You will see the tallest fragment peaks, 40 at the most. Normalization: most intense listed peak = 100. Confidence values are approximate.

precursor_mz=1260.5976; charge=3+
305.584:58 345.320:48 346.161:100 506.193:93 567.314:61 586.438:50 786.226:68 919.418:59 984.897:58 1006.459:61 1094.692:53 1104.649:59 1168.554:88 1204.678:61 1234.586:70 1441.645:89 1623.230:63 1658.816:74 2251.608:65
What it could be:
  EILGTAQSVGC(+57.02)TIDGRPPHDVIDDINSGKVEC(+57.02)PTE (prob. 60%)
  anything else (prob. 40%)
Neutral mass: 3778.771 Da
Annotation: y(3) (346.16); y(4) (506.19); b(6)-H2O (567.31); y(8) (919.42); y(9) (1006.46); b(16) (1658.82)

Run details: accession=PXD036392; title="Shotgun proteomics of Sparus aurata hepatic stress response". Source organism: Sparus aurata. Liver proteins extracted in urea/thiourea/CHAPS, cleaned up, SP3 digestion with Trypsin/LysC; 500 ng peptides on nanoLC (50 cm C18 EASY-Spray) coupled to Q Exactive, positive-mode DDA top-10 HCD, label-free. Conditions of this sample: material: liver; trial: overcrowding; time: 54 days. The peptides result from digestion with trypsin. These spectra were measured on Q Exactive.